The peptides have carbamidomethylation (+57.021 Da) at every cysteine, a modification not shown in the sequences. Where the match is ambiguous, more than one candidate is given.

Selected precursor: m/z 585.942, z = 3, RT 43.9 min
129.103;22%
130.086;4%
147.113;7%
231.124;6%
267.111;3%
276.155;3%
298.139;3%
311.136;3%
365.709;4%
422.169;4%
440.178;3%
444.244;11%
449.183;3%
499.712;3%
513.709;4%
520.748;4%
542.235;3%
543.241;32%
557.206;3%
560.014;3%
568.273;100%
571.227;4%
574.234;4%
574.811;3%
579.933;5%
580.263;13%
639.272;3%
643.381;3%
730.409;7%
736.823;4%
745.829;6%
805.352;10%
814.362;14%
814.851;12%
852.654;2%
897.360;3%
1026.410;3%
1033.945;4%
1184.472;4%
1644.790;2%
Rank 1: KHEEDEEESAKPAEK
ID confidence: very high
Modifications: none | Chemical formula: C72H114N20O31 | Intensity explained: 52% | Backbone bonds with an ion: 10 of 14 | Protein's organism: Saccharomyces cerevisiae | Stretches of unproven order: E3-D5, P12-A13
Fragment matches: y1-H2O = 129.103 | y1-NH3 = 130.086 | y1 = 147.113 | y2 = 276.155 | internal PAE = 298.139 | b5-H2O++ = 311.136 | y7++ = 365.709 | b7-H2O++ = 440.178 | y4 = 444.244 | b7++ = 449.183 | b8++ = 513.709 | y14+++ = 543.241 | precursor-H2O+++ = 579.933 | precursor-NH3+++ = 580.263 | b5 = 639.272 | y6 = 643.381 | y7 = 730.409 | y13-H2O++ = 736.823 | y13++ = 745.829 | b14++ = 805.352 | y14++ = 814.362 | b7 = 897.360 | b8 = 1026.410 | b10 = 1184.472

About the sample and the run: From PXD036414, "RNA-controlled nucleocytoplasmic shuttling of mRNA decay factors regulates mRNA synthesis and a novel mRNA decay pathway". The sample was sourced from Saccharomyces cerevisiae. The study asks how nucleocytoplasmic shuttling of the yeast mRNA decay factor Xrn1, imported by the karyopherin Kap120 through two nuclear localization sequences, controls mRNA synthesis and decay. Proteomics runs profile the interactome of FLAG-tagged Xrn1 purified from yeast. The sample: treatment: anti-FLAG pull-down (bait Xrn1-FLAG); extract: SDS-PAGE in-gel tryptic digest. The peptides result from digestion with trypsin. Fragmentation was carried out by HCD, with Q Exactive as the instrument.